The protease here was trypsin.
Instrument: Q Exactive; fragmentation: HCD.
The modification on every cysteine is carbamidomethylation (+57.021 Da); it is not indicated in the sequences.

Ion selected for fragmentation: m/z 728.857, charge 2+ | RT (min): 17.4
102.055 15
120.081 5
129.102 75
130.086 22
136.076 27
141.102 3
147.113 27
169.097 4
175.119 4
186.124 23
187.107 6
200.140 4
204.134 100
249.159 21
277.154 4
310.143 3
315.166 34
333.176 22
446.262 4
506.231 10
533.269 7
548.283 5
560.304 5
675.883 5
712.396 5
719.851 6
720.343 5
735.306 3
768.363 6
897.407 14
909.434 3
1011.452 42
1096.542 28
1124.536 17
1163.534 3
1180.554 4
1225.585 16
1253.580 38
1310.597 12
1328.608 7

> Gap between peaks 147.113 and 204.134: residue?
The difference is 57.021, which corresponds to glycine (G), residue mass 57.021.

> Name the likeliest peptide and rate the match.
YIDRGYENIEGK (confidence 0.99)

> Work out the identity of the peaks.
immonium E at 102.055, y1-H2O at 129.102, y1-NH3 at 130.086, immonium Y at 136.076, y1 at 147.113, y2-H2O at 186.124, y2-NH3 at 187.107, y2 at 204.134, a2 at 249.159, b2 at 277.154, y3-H2O at 315.166, y3 at 333.176, y4 at 446.262, b8(2+) at 506.231, y9(2+) at 533.269, b4 at 548.283, y5 at 560.304, p-H2O(2+) at 719.851, p-NH3(2+) at 720.343, b6 at 768.363, b7 at 897.407, y8 at 909.434, b8 at 1011.452, a9 at 1096.542, b9 at 1124.536, y10-NH3 at 1163.534, y10 at 1180.554, a10 at 1225.585, b10 at 1253.580, b11 at 1310.597

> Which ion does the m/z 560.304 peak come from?
m/z 560.304 is labelled y5, which refers to the last 5 residues (NIEGK), charge 1+.

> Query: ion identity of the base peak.
m/z 204.134 = y2; the last 2 residues (GK), charge 1+.